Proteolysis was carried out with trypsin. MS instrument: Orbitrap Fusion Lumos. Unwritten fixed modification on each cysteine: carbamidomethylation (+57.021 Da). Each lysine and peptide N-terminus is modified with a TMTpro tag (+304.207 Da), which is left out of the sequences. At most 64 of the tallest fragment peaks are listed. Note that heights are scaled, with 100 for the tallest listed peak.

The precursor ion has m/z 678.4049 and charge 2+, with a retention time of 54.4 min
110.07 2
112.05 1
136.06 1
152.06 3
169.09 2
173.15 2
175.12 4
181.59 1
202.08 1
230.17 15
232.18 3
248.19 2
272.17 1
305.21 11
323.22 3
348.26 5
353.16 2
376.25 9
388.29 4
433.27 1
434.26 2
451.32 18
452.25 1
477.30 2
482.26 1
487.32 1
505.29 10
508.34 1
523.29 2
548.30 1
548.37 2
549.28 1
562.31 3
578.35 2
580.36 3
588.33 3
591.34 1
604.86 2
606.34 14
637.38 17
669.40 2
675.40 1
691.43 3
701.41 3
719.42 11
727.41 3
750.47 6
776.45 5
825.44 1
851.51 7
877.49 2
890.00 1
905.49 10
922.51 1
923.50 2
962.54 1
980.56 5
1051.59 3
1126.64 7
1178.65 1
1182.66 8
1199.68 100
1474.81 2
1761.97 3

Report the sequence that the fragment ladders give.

For precursor m/z 678.4049 and charge 2+: neutral mass 1354.795 Da.

Starting from water plus a proton (19.018), the y series reads from the C-terminus:
y1 451.32: +432.30 = K(+304.21)
y2 580.36: +129.04 = E
y3 637.38: +57.02 = G
y4 750.47: +113.09 = L/I
y5 851.51: +101.04 = T
y6 980.56: +129.05 = E
Spacing between the final y ion and MH+: 375.24 = A with the terminal +304.21

Reading the b ions from the N-terminus, with a proton (1.007) as the start:
b1 376.25: +375.24 = A with the terminal +304.21
b2 505.29: +129.04 = E
b3 606.34: +101.05 = T
b4 719.42: +113.08 = L/I
b5 776.45: +57.03 = G
b6 905.49: +129.04 = E
Mass difference, last b ion to MH+ minus H2O: 432.30 = K(+304.21)

Match = AETIGEK, mass (calc.) = 1354.795 Da. The mass differences alone cannot distinguish L from I.

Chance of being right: 0.99
Assigned peaks:
451.32 → y1
580.36 → y2
637.38 → y3
750.47 → y4
851.51 → y5
980.56 → y6
376.25 → b1
505.29 → b2
606.34 → b3
719.42 → b4
776.45 → b5
905.49 → b6
962.54 → y6-H2O
482.26 → y6-NH3(2+)
588.33 → b3-H2O
701.41 → b4-H2O
348.26 → a1
477.30 → a2
578.35 → a3
691.43 → a4
877.49 → a6
669.40 → precursor-H2O(2+)
305.21 → whole tag